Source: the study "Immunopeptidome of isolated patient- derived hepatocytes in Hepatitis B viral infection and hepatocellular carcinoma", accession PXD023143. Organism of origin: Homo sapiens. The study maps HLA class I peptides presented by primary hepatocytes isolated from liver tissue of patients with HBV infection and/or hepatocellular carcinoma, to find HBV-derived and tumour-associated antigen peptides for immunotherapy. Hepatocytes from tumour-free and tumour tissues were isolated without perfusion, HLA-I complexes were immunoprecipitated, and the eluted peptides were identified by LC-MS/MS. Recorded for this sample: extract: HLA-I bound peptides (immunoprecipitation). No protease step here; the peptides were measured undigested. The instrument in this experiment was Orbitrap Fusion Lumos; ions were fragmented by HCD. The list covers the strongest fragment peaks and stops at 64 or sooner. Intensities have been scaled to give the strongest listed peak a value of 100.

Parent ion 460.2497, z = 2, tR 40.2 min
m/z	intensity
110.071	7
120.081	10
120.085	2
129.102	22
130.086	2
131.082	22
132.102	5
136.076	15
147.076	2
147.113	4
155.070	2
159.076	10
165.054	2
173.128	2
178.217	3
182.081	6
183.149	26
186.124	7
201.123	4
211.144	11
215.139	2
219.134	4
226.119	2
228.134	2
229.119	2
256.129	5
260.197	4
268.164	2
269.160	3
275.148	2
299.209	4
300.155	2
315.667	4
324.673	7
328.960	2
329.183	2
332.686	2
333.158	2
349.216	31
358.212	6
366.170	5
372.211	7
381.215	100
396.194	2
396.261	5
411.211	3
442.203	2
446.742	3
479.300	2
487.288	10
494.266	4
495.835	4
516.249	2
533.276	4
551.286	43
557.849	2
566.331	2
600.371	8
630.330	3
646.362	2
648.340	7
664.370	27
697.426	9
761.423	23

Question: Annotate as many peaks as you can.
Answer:
132.102	y1 +L
219.134	y2 +S
366.170	y3 +M[+15.9949]
494.266	y4 +K
551.286	y5 +G
664.370	y6 +L
332.686	y6++
761.423	y7 +P
381.215	y7++
159.076	b2 +SA
256.129	b3 +P
201.123	y2-H2O
487.288	y5-CH4SO
533.276	y5-H2O
600.371	y6-CH4SO
646.362	y6-H2O
697.426	y7-CH4SO
349.216	y7-CH4SO++
372.211	y7-H2O++
131.082	a2
228.134	a3
183.149	internal PL-CO
186.124	internal GK
211.144	internal PL
268.164	internal PLG
299.209	internal LGK
333.158	internal GKM[+15.9949]
396.261	internal PLGK
630.330	internal PLGKM[+15.9949]S

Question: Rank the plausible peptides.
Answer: {"SAPLGKM[+15.9949]SL": "very strong"}

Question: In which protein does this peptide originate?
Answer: Putative monooxygenase p33MONOX (KIAA1191, Q96A73), residues 14 to 22.

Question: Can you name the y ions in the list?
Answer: y1, y2, y3, y4, y5, y6 and y7.

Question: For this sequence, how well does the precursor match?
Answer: The error is +0.4 ppm, given a calculated m/z of 460.2495.

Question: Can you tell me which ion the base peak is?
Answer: m/z 381.215 is assigned as y7++, that is, the last 7 residues (PLGKMSL), charge 2+.